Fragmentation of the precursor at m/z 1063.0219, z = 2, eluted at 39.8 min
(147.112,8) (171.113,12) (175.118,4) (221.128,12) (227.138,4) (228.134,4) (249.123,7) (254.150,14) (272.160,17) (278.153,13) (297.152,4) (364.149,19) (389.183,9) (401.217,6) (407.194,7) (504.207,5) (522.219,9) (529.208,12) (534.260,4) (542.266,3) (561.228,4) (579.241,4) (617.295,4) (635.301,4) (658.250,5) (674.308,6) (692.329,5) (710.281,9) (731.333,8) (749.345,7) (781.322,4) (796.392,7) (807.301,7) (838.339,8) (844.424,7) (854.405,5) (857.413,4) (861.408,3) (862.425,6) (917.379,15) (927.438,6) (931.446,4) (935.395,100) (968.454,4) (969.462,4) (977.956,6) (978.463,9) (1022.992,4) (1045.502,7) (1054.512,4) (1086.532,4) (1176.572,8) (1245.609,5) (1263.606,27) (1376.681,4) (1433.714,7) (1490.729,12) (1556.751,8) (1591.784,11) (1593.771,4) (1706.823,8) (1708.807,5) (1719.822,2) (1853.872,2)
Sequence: GITFDTGGISLKPGAGMDEMK
How sure: 99%
Close rivals: none
Elemental formula: C91H149N23O31S2
Precursor mass error: +2.9 ppm
Intensity explained: 84%
Bonds covered: 17 of 20
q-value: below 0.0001
Observed mass: 2124.029 Da
Residues the ladder does not order: G1-I2, L11-K12, G16-M17
Labelled peaks:
147.112	y1
171.113	b2
221.128	int(TF-CO)
228.134	int(GGI)
249.123	int(TF)
254.150	b3-H2O
272.160	b3
278.153	y2
364.149	int(TFD)
389.183	y3-H2O
401.217	b4-H2O
407.194	y3
504.207	y4-H2O
522.219	y4
529.208	int(PGAGMD)
534.260	b5
617.295	b6-H2O
635.301	b6
674.308	b7-H2O
692.329	b7
710.281	y6
731.333	b8-H2O
749.345	b8
781.322	y7
796.392	y16^2
838.339	y8
844.424	b9-H2O
862.425	b9
917.379	y9-H2O
927.438	y18^2
931.446	b10-H2O
935.395	y9
969.462	y19-NH3^2
977.956	y19^2
978.463	y19^2 isotope
1054.512	prec-NH3^2
1176.572	y11
1245.609	y12-H2O
1263.606	y12
1376.681	y13
1433.714	y14
1490.729	y15
1591.784	y16
1706.823	y17
1853.872	y18

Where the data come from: Digestion: trypsin. Measured on Q Exactive.